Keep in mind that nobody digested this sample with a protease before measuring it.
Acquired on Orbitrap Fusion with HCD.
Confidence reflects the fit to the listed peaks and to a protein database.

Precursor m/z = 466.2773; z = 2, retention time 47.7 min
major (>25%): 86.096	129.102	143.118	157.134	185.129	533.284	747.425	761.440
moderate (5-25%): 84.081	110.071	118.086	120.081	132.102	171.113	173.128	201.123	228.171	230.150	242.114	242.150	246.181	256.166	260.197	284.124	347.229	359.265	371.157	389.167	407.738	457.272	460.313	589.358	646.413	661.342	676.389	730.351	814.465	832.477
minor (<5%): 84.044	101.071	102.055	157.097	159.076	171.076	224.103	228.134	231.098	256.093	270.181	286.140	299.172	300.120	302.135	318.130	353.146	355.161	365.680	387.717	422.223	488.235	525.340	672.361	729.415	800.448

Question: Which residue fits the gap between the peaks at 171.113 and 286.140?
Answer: Delta = 115.027; match: aspartate (D) (residue mass 115.027).

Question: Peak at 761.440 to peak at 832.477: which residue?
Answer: The step is 71.037; alanine (A) has residue mass 71.037 and matches it.

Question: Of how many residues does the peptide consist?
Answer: It contains 9 residues.

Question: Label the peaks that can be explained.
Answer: 86.096 (imm. L/I) | 761.440 (y7) | 143.118 (a2) | 171.113 (b2) | 84.081 (imm. K-NH3) | 832.477 (y8) | 457.272 (prec-H2O^2) | 460.313 (y4) | 246.181 (y2) | 407.738 (b8^2) | 347.229 (y3) | 118.086 (y1) | 814.465 (b8) | 228.171 (y2-H2O) | 284.124 (int(DSV-H2O)) | 646.413 (y6) | 355.161 (b4-H2O) | 286.140 (b3) | 302.135 (int(DSV))

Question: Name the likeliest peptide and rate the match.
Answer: VADSVLTKV
How sure: confident

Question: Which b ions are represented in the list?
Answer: b2, b3 and b8.

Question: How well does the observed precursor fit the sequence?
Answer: The calculated m/z is 466.2766, so the error is +1.6 ppm.

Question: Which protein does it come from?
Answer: E3 ubiquitin-protein ligase RNF213 (RNF213, Q63HN8), residues 1084 to 1092.